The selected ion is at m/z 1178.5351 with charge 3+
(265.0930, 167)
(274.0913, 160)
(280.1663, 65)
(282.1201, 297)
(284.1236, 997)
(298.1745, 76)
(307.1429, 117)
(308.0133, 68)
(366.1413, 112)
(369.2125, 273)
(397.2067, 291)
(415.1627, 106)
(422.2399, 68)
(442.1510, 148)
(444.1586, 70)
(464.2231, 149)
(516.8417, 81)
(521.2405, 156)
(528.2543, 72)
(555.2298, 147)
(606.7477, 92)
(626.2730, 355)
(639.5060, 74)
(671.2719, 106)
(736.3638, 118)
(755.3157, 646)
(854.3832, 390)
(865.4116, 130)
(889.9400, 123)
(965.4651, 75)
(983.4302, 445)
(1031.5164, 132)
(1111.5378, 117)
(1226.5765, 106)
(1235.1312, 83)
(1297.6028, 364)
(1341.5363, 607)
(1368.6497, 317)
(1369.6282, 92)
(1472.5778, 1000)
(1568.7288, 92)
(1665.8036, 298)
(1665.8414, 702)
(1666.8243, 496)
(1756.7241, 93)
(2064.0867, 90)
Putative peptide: (cam)-SHC(cam)IAEVENDEMPADLPSLAADFVESKDVC(cam)K (prob. 45%) or SH(cam)C(cam)IAEVENDEMPADLPSLAADFVESKDVC(cam)K (prob. 25%)
Localization is not certain.
Neutral mass: 3532.583 Da
Annotation (top candidate):
(265.0930, 167) <none>
(274.0913, 160) <none>
(280.1663, 65) <internal-LPS-H2O>
(282.1201, 297) <b2>
(284.1236, 997) <internal-PAD>
(298.1745, 76) <internal-LPS>
(307.1429, 117) <y2>
(308.0133, 68) <none>
(366.1413, 112) <none>
(369.2125, 273) <internal-PSLA>
(397.2067, 291) <internal-PADL>
(415.1627, 106) <internal-MPAD>
(422.2399, 68) <none>
(442.1510, 148) <b3>
(444.1586, 70) <none>
(464.2231, 149) <none>
(516.8417, 81) <none>
(521.2405, 156) <y4>
(528.2543, 72) <none>
(555.2298, 147) <b4>
(606.7477, 92) <b10 2+>
(626.2730, 355) <b5>
(639.5060, 74) <none>
(671.2719, 106) <b11 2+>
(736.3638, 118) <y6>
(755.3157, 646) <b6>
(854.3832, 390) <b7>
(865.4116, 130) <y7>
(889.9400, 123) <y16 2+>
(965.4651, 75) <none>
(983.4302, 445) <b8>
(1031.5164, 132) <y19 2+>
(1111.5378, 117) <y9>
(1226.5765, 106) <y10>
(1235.1312, 83) <none>
(1297.6028, 364) <y11>
(1341.5363, 607) <b11>
(1368.6497, 317) <y12>
(1369.6282, 92) <none>
(1472.5778, 1000) <b12>
(1568.7288, 92) <none>
(1665.8036, 298) <y15>
(1665.8414, 702) <none>
(1666.8243, 496) <none>
(1756.7241, 93) <none>
(2064.0867, 90) <none>

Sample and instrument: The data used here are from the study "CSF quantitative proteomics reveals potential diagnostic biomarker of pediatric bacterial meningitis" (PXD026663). Taxonomy: Homo sapiens. Sample conditions: material: cerebrospinal fluid. Proteolysis was carried out with trypsin. What were the spectra measured on? Q Exactive. Fragment peaks have been charge-reduced to 1+ wherever their charge could be determined.